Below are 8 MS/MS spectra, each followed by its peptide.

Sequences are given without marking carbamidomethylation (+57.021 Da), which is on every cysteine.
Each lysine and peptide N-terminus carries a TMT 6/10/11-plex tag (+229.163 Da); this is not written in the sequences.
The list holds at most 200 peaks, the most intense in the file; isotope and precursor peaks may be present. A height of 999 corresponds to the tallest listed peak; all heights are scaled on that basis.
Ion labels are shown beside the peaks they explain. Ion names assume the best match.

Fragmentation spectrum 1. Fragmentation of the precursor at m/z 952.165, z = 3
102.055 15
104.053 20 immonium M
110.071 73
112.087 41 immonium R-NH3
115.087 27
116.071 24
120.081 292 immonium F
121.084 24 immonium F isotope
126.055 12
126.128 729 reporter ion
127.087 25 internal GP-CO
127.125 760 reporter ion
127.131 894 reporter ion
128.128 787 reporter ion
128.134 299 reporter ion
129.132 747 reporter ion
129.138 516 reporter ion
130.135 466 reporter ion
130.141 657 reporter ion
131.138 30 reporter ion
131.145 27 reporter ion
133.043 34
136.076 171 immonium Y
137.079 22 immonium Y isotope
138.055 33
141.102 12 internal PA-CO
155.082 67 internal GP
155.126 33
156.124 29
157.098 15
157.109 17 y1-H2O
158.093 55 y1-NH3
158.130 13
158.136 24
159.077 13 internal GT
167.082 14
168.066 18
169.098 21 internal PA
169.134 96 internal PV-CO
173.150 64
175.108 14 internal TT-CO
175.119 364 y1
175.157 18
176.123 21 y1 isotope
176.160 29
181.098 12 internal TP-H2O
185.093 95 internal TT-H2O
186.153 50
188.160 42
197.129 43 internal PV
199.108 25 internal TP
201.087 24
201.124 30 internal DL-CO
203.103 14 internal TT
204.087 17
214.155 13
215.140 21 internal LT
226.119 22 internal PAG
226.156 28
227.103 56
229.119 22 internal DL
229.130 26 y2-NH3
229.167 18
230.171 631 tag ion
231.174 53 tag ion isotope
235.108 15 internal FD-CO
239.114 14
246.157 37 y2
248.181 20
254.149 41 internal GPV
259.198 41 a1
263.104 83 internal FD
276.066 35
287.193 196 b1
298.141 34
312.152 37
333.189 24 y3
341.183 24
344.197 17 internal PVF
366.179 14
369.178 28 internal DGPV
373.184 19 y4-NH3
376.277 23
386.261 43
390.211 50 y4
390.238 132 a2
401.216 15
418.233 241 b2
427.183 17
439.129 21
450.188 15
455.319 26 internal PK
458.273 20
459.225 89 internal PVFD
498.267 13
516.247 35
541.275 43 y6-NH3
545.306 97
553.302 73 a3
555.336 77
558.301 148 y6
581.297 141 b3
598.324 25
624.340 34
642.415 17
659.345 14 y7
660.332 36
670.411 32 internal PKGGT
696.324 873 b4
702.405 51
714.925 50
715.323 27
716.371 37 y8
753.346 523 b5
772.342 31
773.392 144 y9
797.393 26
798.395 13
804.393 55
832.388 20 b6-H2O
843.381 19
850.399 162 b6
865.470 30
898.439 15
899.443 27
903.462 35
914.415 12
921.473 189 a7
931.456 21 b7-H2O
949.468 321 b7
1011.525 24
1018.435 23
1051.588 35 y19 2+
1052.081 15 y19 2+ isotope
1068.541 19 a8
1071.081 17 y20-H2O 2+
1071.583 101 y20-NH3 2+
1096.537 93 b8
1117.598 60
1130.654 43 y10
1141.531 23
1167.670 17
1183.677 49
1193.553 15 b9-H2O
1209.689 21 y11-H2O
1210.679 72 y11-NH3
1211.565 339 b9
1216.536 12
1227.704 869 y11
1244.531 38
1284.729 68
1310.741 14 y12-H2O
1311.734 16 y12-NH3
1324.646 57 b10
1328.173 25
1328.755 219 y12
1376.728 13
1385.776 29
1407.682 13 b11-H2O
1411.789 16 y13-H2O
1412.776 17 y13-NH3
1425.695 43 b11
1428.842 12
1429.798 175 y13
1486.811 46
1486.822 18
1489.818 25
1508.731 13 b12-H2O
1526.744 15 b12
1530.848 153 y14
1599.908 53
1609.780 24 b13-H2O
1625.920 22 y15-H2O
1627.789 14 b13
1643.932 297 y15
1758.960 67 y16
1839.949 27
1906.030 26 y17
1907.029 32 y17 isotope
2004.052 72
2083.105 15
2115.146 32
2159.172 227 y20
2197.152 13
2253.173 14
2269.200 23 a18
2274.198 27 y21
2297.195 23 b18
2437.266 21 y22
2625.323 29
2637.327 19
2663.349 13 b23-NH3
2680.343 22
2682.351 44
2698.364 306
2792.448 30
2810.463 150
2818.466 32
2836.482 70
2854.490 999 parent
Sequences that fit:
* GMYDGPVFDLTTTPKGGTPAGSAR: high
Elemental formula: C120[13C]8H202N30[15N]2O39S
Matched intensity: 84%
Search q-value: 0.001
Source protein: Dihydropyrimidinase-related protein 3 (DPYSL3, Q14195)
Observed mass: 2853.473 Da
Order not fixed by the main ion series: P19-A20

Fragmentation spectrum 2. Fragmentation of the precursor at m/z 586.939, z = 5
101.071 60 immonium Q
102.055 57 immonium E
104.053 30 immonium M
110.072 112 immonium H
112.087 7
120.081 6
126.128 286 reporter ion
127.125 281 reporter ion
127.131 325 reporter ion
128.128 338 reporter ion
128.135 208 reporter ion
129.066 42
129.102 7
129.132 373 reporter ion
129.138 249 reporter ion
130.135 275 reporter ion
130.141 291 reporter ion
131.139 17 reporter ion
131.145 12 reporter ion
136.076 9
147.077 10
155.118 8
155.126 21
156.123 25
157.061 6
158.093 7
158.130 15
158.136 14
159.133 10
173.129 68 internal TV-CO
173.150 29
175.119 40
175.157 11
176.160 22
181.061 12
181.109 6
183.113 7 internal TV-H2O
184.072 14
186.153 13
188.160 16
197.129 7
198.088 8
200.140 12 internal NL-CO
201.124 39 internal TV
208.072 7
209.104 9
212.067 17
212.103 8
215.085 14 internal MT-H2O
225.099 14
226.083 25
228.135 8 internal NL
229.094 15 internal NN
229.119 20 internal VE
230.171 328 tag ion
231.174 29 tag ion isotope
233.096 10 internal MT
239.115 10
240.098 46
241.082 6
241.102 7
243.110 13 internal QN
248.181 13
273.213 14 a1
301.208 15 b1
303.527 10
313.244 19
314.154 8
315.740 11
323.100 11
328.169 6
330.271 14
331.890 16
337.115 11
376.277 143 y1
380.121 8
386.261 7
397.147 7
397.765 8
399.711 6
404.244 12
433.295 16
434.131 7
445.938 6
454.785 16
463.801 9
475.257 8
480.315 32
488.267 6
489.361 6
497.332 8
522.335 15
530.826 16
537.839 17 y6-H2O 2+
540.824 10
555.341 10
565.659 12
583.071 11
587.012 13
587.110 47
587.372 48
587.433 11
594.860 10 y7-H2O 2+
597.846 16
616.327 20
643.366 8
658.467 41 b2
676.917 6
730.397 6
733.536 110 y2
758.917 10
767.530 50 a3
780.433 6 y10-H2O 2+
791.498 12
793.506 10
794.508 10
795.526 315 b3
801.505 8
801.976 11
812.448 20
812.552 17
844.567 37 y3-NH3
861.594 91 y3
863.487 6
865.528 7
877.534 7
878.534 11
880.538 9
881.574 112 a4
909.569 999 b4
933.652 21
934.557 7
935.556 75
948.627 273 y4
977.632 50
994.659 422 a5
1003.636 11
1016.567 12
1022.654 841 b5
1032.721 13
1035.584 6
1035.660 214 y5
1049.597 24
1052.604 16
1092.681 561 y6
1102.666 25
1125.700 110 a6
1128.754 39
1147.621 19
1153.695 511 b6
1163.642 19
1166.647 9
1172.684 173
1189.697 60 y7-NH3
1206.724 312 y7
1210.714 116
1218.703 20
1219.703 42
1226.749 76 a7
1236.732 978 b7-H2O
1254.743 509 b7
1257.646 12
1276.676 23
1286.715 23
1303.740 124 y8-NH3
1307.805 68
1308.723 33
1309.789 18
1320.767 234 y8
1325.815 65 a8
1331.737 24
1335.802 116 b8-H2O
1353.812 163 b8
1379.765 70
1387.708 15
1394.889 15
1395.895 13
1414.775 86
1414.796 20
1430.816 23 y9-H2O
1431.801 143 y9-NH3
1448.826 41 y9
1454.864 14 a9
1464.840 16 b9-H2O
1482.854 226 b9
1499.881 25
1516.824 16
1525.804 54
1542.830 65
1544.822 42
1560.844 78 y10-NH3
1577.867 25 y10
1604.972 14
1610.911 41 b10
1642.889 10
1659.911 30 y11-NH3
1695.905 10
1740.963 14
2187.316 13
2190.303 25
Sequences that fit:
* AKHNLMTVEQNNGSSQKK: high
Elemental formula: C114[13C]16H220N32[15N]4O37S
Matched intensity: 82%
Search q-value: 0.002
Source protein: Serine/threonine-protein kinase PRP4 homolog (PRP4K, Q13523)
Observed mass: 2929.659 Da
Order not fixed by the main ion series: none

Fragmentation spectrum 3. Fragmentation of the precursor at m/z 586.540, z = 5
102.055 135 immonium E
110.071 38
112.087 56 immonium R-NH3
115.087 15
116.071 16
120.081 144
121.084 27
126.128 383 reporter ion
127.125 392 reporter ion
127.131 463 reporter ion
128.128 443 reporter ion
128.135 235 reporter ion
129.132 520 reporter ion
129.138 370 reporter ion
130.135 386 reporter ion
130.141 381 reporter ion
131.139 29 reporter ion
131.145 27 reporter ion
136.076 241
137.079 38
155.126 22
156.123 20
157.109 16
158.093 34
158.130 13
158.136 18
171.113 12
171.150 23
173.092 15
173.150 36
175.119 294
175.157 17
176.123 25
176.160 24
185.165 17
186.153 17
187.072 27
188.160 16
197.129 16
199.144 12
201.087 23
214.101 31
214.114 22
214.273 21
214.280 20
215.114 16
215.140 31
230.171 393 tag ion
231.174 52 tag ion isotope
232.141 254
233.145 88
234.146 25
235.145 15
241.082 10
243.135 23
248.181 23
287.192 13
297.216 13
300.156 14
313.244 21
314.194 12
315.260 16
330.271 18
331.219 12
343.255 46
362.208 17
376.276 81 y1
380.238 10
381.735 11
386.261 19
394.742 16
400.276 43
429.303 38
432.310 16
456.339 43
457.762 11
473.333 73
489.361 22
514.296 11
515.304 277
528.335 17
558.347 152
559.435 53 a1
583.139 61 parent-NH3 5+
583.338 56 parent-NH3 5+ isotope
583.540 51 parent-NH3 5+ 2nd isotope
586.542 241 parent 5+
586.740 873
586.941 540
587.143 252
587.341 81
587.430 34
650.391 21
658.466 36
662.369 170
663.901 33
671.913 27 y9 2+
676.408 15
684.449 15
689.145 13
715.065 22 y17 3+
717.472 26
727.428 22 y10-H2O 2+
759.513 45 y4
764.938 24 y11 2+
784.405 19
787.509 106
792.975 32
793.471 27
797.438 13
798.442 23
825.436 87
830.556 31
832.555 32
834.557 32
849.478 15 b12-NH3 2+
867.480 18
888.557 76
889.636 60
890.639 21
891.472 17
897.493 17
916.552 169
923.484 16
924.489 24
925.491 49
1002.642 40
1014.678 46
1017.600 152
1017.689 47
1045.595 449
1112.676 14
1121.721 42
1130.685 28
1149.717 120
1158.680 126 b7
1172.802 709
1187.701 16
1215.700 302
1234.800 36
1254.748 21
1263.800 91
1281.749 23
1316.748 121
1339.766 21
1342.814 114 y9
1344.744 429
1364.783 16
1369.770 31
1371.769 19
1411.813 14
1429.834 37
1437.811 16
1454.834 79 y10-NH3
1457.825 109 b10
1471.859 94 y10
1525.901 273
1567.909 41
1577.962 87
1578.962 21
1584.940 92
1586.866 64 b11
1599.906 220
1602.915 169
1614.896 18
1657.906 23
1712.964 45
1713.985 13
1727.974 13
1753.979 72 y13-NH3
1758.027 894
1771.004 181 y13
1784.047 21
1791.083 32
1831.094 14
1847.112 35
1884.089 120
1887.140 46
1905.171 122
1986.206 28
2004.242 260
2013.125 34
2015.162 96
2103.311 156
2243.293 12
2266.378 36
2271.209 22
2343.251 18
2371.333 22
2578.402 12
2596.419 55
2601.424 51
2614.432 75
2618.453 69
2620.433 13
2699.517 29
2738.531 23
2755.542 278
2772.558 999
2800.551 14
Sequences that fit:
* KQADSVAELGEQIDNLQRVK: fairly high
Elemental formula: C118[13C]12H221N32[15N]3O40
Matched intensity: 31%
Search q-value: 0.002
Source protein: Myosin-13 (MYH13, Q9UKX3)
Observed mass: 2927.664 Da
Order not fixed by the main ion series: K1-A3, D4-A7, E8-L9, Q12-L16, Q17-V19

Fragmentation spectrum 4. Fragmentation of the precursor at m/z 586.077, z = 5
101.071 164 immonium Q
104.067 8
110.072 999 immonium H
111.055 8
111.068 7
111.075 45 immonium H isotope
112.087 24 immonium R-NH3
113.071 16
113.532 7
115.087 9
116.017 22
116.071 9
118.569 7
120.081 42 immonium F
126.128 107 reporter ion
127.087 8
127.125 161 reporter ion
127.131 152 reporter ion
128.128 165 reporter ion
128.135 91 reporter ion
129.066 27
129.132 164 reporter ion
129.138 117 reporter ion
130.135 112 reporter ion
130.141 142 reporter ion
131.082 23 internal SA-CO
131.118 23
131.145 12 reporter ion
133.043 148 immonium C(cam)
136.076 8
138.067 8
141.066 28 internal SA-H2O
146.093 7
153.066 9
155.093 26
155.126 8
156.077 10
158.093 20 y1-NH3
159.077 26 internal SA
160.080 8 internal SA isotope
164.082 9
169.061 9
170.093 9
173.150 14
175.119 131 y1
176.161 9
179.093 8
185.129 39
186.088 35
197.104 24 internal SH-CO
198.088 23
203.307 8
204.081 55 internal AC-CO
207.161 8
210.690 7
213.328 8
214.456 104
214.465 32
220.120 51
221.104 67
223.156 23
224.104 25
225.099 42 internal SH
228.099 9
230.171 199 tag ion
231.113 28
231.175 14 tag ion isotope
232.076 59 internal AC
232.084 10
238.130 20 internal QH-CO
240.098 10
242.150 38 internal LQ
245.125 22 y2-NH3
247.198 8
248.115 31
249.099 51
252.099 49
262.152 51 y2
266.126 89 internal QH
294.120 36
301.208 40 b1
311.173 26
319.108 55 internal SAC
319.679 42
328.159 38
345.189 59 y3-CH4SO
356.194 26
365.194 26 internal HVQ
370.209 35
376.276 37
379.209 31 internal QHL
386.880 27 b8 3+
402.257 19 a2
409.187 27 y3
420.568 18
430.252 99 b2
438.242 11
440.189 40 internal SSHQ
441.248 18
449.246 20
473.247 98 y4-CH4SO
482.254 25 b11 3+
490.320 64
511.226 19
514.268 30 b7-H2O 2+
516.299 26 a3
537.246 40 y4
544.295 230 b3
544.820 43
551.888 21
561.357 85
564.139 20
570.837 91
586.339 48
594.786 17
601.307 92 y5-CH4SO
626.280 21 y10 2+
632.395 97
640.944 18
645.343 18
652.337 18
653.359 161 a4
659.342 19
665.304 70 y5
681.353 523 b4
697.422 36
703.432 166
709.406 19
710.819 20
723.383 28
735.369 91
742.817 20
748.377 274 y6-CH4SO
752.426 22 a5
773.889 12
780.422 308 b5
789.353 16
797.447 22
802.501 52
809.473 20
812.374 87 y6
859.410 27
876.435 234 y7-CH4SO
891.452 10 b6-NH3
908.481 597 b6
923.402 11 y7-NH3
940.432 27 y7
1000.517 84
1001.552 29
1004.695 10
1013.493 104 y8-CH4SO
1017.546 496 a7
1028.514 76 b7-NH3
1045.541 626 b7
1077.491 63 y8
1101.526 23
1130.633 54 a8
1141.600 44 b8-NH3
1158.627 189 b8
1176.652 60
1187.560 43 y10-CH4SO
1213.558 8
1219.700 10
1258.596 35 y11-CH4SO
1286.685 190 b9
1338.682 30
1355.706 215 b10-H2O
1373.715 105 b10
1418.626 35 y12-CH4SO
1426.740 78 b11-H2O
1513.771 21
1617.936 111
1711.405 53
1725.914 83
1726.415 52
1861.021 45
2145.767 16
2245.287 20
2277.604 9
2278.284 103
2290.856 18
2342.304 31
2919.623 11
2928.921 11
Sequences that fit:
* AENHVQHLQSACASSHQFQQM(+15.99)SR: high
Elemental formula: C117[13C]4H189N40[15N]O40S2
Matched intensity: 74%
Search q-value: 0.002
Source protein: Dystonin (DST, Q03001)
Observed mass: 2925.349 Da
Order not fixed by the main ion series: C12-A13

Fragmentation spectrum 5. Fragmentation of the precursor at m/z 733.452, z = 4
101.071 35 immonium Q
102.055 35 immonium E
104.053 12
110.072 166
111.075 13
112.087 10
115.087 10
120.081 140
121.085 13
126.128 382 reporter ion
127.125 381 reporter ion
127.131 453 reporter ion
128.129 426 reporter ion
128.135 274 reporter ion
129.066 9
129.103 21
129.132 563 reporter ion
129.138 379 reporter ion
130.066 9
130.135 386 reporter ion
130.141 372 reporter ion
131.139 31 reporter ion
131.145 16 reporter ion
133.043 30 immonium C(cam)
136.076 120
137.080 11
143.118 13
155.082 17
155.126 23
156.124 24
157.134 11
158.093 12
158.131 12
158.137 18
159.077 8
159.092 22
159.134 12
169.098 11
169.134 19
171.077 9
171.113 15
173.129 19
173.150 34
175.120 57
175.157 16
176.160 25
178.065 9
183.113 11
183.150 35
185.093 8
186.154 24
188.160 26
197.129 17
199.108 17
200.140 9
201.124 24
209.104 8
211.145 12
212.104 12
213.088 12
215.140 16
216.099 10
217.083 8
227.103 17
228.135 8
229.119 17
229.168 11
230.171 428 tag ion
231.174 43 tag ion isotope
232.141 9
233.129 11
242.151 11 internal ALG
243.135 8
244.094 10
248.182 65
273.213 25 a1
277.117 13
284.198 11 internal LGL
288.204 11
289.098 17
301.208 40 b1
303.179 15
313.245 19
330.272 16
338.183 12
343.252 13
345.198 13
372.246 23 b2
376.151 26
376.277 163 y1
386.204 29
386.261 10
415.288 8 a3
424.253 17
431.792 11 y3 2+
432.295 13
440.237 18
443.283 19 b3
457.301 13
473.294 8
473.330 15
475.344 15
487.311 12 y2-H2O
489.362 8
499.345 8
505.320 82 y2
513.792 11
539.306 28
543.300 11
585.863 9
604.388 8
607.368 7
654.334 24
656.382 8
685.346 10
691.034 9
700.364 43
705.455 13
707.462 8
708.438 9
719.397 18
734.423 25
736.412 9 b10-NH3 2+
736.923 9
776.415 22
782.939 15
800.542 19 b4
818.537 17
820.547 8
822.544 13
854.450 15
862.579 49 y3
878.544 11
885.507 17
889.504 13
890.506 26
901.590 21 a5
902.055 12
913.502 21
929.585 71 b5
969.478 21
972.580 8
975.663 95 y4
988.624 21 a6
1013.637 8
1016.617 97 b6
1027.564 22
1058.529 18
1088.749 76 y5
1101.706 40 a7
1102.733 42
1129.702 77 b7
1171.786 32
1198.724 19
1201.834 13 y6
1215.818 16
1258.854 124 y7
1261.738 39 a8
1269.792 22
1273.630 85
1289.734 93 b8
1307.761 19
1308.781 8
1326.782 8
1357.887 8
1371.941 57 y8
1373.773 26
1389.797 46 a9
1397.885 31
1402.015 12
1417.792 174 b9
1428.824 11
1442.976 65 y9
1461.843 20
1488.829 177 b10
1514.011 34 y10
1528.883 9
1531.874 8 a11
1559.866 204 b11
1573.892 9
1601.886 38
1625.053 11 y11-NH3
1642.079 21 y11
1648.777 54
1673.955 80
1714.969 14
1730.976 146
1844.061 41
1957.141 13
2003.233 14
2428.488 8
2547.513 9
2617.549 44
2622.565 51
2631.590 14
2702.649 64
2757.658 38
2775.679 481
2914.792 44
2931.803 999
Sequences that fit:
* AAAKESLCQAALGLILKEK: high
Elemental formula: C120[13C]16H236N28[15N]4O35S
Matched intensity: 57%
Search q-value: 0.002
Source protein: Methylcrotonoyl-CoA carboxylase subunit alpha, mitochondrial (MCCC1, Q96RQ3)
Observed mass: 2929.779 Da
Order not fixed by the main ion series: none

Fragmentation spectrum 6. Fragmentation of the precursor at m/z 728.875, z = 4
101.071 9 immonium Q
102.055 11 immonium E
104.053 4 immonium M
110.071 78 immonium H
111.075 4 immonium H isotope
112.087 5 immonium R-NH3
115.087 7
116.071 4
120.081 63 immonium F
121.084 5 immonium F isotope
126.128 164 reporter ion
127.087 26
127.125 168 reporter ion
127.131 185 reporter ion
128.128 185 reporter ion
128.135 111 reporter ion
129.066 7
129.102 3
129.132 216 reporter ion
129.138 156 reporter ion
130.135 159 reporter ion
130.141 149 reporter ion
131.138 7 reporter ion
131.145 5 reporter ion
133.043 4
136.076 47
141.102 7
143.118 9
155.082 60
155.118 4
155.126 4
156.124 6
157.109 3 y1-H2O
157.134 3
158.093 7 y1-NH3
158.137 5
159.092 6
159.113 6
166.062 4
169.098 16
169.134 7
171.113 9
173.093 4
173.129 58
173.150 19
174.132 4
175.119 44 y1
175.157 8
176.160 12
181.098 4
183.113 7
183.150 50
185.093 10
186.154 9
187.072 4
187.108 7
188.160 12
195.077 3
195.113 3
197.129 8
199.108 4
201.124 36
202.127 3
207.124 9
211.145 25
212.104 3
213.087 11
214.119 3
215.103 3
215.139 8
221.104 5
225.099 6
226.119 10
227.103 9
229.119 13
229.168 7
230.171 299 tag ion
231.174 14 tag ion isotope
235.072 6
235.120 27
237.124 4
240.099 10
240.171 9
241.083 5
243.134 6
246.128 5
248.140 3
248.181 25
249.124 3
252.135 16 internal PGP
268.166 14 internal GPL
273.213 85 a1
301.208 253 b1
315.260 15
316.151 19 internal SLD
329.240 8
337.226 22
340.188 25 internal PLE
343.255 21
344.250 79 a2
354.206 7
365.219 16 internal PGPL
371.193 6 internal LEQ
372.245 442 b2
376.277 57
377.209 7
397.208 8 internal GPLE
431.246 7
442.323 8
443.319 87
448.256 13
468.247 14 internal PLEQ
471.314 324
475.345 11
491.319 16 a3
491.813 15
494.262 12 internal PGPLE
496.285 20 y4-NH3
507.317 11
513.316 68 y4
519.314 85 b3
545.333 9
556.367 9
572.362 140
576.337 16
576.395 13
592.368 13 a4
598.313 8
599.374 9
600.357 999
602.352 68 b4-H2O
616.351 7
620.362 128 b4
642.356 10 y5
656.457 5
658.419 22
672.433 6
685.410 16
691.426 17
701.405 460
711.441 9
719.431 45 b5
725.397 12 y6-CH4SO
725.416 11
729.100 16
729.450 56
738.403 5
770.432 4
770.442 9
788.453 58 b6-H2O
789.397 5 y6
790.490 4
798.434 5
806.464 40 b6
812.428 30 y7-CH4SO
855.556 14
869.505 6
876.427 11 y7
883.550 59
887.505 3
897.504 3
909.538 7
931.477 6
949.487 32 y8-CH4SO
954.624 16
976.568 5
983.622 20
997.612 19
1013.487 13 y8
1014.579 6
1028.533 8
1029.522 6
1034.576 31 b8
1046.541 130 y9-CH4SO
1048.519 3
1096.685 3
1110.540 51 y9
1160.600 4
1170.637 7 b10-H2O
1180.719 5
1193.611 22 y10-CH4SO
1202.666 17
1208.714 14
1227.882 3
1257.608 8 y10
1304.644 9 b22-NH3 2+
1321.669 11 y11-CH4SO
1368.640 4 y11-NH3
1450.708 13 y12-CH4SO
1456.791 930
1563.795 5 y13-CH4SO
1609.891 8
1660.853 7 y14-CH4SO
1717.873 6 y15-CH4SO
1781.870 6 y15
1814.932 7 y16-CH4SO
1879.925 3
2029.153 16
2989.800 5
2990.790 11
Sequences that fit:
* AAFTVSLDPGPLEQFPHSM(+15.99)EPQLR: high
Elemental formula: C128[13C]4H203N32[15N]O39S
Matched intensity: 48%
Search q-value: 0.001
Source protein: mRNA turnover protein 4 homolog (MRTO4, Q9UKD2)
Observed mass: 2911.471 Da
Order not fixed by the main ion series: L7-D8, G10-Q14, P21-L23

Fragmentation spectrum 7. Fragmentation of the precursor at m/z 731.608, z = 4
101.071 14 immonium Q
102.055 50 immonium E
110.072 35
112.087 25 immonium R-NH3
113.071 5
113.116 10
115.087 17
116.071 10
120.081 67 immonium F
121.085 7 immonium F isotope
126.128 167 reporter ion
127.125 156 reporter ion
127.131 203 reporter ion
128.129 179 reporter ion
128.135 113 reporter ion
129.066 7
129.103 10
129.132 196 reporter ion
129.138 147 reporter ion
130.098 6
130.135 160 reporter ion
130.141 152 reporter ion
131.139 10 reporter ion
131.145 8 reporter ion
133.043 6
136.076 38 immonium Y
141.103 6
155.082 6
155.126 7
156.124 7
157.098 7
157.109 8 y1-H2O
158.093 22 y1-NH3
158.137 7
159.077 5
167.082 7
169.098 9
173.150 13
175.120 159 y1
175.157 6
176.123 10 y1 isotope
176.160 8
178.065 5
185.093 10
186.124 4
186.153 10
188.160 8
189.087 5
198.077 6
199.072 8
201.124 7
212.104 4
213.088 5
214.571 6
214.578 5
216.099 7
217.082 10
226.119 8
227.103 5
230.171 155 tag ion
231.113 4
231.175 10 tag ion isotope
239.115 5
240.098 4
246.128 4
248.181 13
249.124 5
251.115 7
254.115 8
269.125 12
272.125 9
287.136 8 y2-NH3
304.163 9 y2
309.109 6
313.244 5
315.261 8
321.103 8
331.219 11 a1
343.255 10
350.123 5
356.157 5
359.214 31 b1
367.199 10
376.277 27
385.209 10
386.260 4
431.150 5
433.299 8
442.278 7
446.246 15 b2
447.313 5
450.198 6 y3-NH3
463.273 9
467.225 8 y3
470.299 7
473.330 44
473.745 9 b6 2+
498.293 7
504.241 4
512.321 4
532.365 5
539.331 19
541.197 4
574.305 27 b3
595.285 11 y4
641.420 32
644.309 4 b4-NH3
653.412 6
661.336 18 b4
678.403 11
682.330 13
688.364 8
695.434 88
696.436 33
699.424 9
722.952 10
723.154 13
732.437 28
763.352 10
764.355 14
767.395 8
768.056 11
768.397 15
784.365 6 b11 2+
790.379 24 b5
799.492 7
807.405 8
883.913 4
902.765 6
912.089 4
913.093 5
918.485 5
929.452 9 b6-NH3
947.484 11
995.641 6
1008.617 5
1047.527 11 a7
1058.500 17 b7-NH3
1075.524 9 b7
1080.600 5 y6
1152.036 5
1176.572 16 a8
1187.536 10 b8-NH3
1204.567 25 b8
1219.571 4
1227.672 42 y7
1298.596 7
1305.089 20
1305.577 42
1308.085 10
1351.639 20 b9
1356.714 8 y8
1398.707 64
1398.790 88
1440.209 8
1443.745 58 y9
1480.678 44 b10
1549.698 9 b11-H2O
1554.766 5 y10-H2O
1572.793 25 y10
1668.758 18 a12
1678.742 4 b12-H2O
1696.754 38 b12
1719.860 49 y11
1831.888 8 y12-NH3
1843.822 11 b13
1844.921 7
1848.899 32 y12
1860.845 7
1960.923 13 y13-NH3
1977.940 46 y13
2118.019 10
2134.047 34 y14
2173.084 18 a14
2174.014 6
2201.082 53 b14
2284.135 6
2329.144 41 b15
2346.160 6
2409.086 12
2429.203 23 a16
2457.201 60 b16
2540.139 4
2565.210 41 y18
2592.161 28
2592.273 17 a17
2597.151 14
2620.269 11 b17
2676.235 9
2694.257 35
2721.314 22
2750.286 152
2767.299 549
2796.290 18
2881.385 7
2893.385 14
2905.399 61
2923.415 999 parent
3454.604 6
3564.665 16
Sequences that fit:
* ESQSEREEFESEFKQQYER: high
Elemental formula: C120[13C]8H193N31[15N]2O45
Matched intensity: 65%
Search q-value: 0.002
Source protein: Serine/threonine-protein kinase MRCK alpha (CDC42BPA, Q5VT25)
Observed mass: 2922.403 Da
Order not fixed by the main ion series: none

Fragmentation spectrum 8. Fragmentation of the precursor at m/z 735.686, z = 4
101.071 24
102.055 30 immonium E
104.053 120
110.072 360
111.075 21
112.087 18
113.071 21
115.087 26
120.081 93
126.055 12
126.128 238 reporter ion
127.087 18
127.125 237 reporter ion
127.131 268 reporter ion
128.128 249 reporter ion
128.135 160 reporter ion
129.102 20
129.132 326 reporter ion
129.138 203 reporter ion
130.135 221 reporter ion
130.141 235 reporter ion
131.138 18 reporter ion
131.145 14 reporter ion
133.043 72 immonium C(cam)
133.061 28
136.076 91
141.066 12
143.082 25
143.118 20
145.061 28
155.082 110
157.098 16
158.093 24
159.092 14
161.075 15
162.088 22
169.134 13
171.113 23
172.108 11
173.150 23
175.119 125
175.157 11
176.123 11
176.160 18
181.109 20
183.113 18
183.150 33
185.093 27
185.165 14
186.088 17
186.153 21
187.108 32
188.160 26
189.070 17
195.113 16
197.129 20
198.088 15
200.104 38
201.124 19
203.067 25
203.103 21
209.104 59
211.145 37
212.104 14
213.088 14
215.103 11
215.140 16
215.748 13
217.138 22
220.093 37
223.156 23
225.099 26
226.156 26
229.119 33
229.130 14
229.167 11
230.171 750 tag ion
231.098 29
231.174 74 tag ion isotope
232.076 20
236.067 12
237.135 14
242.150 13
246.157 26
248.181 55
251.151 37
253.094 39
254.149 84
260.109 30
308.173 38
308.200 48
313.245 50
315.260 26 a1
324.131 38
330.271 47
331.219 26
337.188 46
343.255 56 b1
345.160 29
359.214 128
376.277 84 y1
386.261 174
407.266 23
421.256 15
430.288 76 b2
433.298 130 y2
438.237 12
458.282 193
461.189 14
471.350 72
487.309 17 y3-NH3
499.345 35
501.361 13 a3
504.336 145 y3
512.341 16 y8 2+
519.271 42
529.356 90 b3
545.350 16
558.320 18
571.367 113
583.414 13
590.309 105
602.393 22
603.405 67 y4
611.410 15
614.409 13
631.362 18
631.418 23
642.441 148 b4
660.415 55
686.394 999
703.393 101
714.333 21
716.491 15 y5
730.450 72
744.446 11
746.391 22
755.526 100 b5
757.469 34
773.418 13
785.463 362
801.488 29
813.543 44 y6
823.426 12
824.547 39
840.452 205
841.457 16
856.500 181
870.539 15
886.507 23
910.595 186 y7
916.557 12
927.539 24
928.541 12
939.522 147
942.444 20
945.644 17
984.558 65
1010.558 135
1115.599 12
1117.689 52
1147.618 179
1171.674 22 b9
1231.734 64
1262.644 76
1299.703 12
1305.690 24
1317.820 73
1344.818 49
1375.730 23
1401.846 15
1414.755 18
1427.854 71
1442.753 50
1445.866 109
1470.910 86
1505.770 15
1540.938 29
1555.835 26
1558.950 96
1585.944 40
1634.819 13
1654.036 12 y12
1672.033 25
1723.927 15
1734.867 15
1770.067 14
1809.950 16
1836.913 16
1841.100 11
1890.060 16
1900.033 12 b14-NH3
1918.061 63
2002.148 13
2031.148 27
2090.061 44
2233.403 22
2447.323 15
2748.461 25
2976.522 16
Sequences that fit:
* LSVLLCANADGSEKLPPLVAGK: fairly high
Elemental formula: C123[13C]12H230N29[15N]3O37S
Matched intensity: 35%
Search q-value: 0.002
Source protein: Major centromere autoantigen B (CENPB, P07199)
Observed mass: 2938.715 Da
Order not fixed by the main ion series: C6-A9, G11-K14

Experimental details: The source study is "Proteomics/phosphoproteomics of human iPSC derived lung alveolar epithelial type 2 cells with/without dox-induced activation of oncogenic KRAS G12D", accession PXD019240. The biological material was derived from Homo sapiens. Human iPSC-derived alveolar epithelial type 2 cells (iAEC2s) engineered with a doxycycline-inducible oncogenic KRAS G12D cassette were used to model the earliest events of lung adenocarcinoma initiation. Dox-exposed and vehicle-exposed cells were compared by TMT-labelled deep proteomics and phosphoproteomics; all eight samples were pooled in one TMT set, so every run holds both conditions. Tryptic digestion, TMT 10-plex labelling of eight samples, pooling, basic reversed-phase HPLC into 12 fractions; each fraction analysed directly for proteome and after phosphopeptide enrichment; HCD on Q Exactive HF-X; MaxQuant/Andromeda peak lists. Digestion: trypsin. The spectra were recorded on Q Exactive HF-X. The software merged each recognised isotope cluster into one peak at charge 1.